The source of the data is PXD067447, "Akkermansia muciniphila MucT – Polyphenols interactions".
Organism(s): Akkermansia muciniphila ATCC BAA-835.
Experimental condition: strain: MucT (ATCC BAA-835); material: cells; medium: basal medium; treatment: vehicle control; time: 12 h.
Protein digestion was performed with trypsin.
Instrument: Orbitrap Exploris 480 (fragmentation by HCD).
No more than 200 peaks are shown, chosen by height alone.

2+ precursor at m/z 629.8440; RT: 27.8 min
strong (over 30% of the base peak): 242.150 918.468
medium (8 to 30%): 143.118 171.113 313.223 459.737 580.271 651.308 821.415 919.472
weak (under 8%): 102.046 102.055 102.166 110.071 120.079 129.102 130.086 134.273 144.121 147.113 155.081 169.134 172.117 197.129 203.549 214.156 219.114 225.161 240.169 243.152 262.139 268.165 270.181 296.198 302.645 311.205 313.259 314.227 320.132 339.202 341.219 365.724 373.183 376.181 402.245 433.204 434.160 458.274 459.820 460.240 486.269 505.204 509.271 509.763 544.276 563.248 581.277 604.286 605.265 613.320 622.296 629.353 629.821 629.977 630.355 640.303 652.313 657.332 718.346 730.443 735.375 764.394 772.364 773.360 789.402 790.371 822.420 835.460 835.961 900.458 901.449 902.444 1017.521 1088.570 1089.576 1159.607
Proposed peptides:
1) VAAVPGIAFGNDK 99%
Elemental formula: C57H91N15O17 | Theoretical neutral mass: 1257.6717 Da | Precursor error: +1.4 ppm | Protein's organism: Akkermansia muciniphila | Precursor neutral mass: 1257.673 Da | Order not shown by the fragments: none
Fragment matches: 147.113 = y1, 262.139 = y2, 376.181 = y3, 433.204 = y4, 580.271 = y5, 651.308 = y6, 764.394 = y7, 821.415 = y8, 918.468 = y9, 459.737 = y9^2, 509.271 = y10^2, 1088.570 = y11, 1159.607 = y12, 171.113 = b2, 242.150 = b3, 341.219 = b4, 129.102 = y1-H2O, 130.086 = y1-NH3, 563.248 = y5-NH3, 900.458 = y9-H2O, 901.449 = y9-NH3, 143.118 = a2, 214.156 = a3, 313.223 = a4, 155.081 = internal PG, 169.134 = internal VP-CO, 197.129 = internal VP, 219.114 = internal AF, 268.165 = internal AVP, 339.202 = internal AAVP, 486.269 = internal PGIAF, 120.079 = Imm-F, 144.121 = a2+i, 172.117 = b2+i, 243.152 = b3+i, 314.227 = a4+i, 460.240 = y9^2+i, 581.277 = y5+i, 652.313 = y6+i, 822.420 = y8+i, 902.444 = y9-NH3+i, 919.472 = y9+i, 1089.576 = y11+i